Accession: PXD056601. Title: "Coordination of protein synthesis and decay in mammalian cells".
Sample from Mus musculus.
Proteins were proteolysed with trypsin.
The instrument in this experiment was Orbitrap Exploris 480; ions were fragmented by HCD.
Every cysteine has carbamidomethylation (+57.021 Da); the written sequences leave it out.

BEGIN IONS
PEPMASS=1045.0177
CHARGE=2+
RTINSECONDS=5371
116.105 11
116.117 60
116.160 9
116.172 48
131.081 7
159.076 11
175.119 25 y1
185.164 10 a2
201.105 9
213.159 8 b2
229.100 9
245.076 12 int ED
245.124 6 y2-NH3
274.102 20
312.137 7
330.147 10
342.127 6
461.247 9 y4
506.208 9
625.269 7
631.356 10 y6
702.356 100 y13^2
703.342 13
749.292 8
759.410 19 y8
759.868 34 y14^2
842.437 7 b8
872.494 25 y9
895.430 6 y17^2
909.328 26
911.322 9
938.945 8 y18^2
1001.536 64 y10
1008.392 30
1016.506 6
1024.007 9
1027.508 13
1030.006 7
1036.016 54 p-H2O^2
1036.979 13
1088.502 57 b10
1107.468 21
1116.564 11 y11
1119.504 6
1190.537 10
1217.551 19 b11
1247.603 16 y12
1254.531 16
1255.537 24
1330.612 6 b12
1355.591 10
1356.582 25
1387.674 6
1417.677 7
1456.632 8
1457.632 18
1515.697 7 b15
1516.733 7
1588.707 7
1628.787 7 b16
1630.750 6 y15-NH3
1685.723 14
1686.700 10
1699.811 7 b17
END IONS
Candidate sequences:
1. VLSAAEDRMDELGAGIAQSR, 0.99
Elemental formula: C85H145N27O32S
Calculated monoisotopic mass: 2088.0270 Da
Precursor error: -2.9 ppm
Backbone bonds with an ion: 14 of 19
Stretches of unproven order: V1-L2, A4-E6, G13-A14, Q18-S19
Likely interfering peptide: SADEPMTTFVVCNECGNR (2+, m/z 1043.93): b2 159.076, b3 274.102, y7 909.328, y8 1008.392, y9 1107.468, y10 1254.531, y12 1456.632